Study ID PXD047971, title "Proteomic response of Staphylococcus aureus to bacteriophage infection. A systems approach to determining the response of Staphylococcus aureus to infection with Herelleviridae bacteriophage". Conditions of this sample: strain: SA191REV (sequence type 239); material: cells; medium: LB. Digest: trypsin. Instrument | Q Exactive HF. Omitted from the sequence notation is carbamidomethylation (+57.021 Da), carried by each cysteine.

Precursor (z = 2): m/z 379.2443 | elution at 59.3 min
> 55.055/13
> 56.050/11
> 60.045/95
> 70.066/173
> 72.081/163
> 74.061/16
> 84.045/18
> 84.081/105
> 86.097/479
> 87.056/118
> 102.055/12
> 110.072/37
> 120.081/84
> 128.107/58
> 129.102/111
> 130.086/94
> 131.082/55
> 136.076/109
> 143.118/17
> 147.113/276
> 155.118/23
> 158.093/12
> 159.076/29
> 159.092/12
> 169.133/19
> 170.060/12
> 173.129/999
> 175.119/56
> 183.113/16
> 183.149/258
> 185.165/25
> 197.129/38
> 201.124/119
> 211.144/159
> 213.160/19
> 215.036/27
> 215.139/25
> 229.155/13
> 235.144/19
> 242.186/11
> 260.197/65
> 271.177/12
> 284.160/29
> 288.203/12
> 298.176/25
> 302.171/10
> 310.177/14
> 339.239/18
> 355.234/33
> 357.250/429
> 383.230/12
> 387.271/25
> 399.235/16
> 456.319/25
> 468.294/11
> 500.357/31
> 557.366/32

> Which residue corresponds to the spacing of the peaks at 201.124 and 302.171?
For a gap of 101.047, the match is threonine (T), with residue mass 101.048.

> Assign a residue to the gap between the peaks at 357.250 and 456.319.
The match is valine (V): gap 99.069, residue mass 99.068.

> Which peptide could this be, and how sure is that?
1. SLTVPIK: fairly confident, 95%

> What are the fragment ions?
60.05 is a1; 70.07 is immonium P; 72.08 is immonium V; 74.06 is immonium T; 84.08 is immonium K-NH3; 86.10 is immonium L/I; 129.10 is y1-H2O; 130.09 is y1-NH3; 147.11 is y1; 169.13 is internal-VP-CO; 173.13 is a2; 183.11 is b2-H2O; 183.15 is internal-PI-CO; 197.13 is internal-VP; 201.12 is b2; 211.14 is internal-PI; 215.14 is internal-LT; 242.19 is y2-H2O; 260.20 is y2; 284.16 is b3-H2O; 298.18 is internal-TVP; 302.17 is b3; 339.24 is y3-H2O; 357.25 is y3; 383.23 is b4-H2O; 456.32 is y4; 557.37 is y5

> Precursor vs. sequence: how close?
Error -0.7 ppm vs. calculated m/z 379.2445.

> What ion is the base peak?
The peak at m/z 173.129 is a2: the first 2 residues (SL), charge 1+, minus CO.

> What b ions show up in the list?
b2 and b3.

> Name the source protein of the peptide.
Regulatory protein MsrR (msrR, Q931S1), residues 288 to 294.